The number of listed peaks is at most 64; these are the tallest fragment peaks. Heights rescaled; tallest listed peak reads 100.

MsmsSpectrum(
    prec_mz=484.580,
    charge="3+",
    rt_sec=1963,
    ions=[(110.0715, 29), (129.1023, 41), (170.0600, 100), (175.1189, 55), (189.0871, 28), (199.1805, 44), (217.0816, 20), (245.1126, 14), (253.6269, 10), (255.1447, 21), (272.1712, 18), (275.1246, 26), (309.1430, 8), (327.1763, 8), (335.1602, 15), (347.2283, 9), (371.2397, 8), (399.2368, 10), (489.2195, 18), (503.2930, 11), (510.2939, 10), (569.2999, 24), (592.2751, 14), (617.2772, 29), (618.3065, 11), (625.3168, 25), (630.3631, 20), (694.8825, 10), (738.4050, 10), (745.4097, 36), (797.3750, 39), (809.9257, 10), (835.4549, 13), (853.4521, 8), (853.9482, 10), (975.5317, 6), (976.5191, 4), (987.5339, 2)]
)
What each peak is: {"imm. H": 110.0715, "y1-H2O": 129.1023, "b4++": 245.1126, "b2": 275.1246, "b5++": 309.1430, "y3": 347.2283, "b4": 489.2195, "y4": 510.2939, "b5": 617.2772, "y5": 625.3168, "y6": 738.4050, "y7": 835.4549}
Sequence: HHVDQPIDYSLK
Match probability: 99%
Modifications: none | Elemental formula: C65H98N18O20 | Matched intensity: 30% | Cleavages seen: 7 of 11 | Source protein: Adenomatous polyposis coli protein (Apc, Q61315) | Residues: 1170-1181 | Protein's organism: Mus musculus | Measured neutral mass: 1450.718 Da

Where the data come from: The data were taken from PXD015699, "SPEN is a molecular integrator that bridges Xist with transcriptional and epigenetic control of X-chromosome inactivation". Species sampled: Mus musculus. The sample: material: nuclear extract; extract: GFP-trap immunoprecipitate. Protein digestion was performed with trypsin. Mass spectrometer: Q Exactive HF-X. Fragmentation method: HCD.